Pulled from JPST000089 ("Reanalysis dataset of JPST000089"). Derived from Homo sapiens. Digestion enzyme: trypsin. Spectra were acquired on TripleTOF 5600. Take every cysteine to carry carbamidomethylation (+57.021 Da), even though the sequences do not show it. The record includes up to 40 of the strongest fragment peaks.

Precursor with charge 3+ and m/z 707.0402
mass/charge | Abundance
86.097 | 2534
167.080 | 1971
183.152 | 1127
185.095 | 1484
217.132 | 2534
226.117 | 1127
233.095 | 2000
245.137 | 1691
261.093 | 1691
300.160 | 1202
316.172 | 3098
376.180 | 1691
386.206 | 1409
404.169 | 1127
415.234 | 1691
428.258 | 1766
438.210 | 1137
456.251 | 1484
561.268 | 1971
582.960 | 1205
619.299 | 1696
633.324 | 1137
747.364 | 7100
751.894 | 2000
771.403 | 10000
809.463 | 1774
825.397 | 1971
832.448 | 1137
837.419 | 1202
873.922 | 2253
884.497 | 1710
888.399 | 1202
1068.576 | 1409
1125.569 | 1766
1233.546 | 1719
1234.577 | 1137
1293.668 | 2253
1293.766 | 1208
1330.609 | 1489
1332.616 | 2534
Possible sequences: {"GLDGLPTTAPAGPSLPIQEER": "fairly high"}
Modified residues: none
Formula: C92H151N25O32
Precursor error: +1.4 ppm
Intensity explained: 33%
Bonds covered: 7 of 20
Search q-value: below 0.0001
Species: Homo sapiens
Observed mass: 2118.099 Da
Residues whose order the peaks leave open: G1-L5, P6-A9, P10-A11, P13-S14, P16-I17, Q18-R21
Peak labels:
  561.268 y4
  771.403 y6
  386.206 y6++
  884.497 y7
  1068.576 y9
  1125.569 y10
  1293.668 y12
  832.448 y16++
  456.251 b5
  300.160 int. PTT
  86.097 immonium L/I